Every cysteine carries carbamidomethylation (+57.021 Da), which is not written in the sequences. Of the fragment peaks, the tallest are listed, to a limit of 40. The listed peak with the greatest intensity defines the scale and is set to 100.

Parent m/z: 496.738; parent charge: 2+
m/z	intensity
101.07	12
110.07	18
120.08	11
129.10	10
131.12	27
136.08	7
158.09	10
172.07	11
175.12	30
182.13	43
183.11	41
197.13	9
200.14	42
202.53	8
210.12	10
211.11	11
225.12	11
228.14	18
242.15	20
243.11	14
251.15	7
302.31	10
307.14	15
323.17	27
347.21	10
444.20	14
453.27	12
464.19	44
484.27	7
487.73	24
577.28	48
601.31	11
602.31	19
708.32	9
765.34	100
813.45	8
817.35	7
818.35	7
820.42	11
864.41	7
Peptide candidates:
* QVGMICER (confidence 99%)
Elemental formula: C39H69N13O13S2
Calculated monoisotopic mass: 991.4579 Da
Explained intensity: 49%
Bonds covered: 6 of 7
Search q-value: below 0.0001
Peak annotations: 101.07 [a1], 158.09 [y1-NH3], 175.12 [y1], 200.14 [a2], 210.12 [b2-H2O], 211.11 [b2-NH3], 228.14 [b2], 464.19 [y3], 487.73 [parent-H2O++], 577.28 [y4], 708.32 [y5], 765.34 [y6], 818.35 [b7], 864.41 [y7]

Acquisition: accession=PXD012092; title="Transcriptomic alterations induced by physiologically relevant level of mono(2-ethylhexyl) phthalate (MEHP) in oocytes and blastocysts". Sample origin: Bos taurus. Sample conditions: material: in vitro matured oocytes (pool of 200). Protease used: trypsin. Instrument: Q Exactive.